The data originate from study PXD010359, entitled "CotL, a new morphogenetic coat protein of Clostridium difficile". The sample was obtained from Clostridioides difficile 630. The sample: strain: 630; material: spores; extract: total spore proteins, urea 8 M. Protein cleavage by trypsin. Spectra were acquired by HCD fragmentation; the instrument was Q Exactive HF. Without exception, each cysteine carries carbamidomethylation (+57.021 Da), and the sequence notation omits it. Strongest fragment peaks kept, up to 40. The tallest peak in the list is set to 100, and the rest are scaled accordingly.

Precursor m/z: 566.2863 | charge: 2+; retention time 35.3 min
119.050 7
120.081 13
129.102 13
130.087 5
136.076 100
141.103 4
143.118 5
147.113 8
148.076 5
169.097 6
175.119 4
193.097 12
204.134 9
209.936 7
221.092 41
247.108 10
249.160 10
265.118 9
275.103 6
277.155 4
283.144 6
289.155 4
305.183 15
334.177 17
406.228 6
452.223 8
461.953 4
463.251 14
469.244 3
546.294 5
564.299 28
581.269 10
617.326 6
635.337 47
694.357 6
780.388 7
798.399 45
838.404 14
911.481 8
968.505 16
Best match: YGLYATGTTGK, probability 99%
PTMs: none
Calculated mass: 1130.5608 Da
Protein match: Methylglyoxal synthase (mgsA, Q18B16)
Residues: 29-39
Protein's organism: Clostridioides difficile
Measured neutral mass: 1130.558 Da
Order not shown by the fragments: none
Ions assigned:
147.113: y1
204.134: y2
305.183: y3
406.228: y4
463.251: y5
564.299: y6
635.337: y7
798.399: y8
911.481: y9
968.505: y10
221.092: b2
334.177: b3
129.102: y1-H2O
130.087: y1-NH3
546.294: y6-H2O
617.326: y7-H2O
780.388: y8-H2O
193.097: a2
249.160: internal LY-CO
277.155: internal LY
136.076: immonium Y